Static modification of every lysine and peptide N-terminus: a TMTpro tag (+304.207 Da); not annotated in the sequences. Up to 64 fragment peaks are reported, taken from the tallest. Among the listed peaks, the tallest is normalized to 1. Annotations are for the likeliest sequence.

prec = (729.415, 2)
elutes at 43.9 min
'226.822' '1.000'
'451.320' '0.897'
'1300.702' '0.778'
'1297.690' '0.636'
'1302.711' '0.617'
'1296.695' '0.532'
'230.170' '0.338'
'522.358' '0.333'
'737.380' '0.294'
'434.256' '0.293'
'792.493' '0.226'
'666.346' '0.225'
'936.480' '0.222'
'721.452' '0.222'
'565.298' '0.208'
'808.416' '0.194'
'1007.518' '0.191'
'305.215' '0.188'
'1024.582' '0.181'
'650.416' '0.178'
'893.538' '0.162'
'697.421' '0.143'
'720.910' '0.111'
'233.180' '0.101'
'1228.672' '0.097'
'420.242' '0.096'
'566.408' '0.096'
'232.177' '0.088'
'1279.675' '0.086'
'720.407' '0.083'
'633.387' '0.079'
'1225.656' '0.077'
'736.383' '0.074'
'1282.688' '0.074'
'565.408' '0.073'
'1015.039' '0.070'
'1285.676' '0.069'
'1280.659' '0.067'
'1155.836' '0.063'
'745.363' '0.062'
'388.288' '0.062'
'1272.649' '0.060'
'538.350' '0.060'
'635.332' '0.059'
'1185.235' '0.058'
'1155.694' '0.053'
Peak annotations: 305.215 is tag ion, 434.256 is b1, 451.320 is y1, 522.358 is y2, 565.298 is b2, 633.387 is y3-NH3, 650.416 is y3, 666.346 is b3, 720.407 is p-H2O^2+, 720.910 is p-NH3^2+, 721.452 is y4, 737.380 is b4, 792.493 is y5, 808.416 is b5, 893.538 is y6, 936.480 is b6, 1007.518 is b7, 1024.582 is y7
Best match: EMTAAQAK
Probability correct: 0.99
Alternatives: none in contention
Modified residues: only the fixed ones; Elemental formula: C50[13C]14H110N12[15N]4O19S; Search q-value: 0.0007; Species: Bdellovibrio bacteriovorus; Precursor neutral mass: 1456.815 Da

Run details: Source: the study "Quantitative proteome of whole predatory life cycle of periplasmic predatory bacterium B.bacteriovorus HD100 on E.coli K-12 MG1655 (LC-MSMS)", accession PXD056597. The biological source of the sample is Bdellovibrio bacteriovorus HD100. Sample conditions: strain: HD100 and K-12 MG1655; material: cell pellet; genotype: wild type; medium: Ca/HEPES buffer. The protease here was trypsin. Analysis was carried out on Orbitrap Fusion Lumos.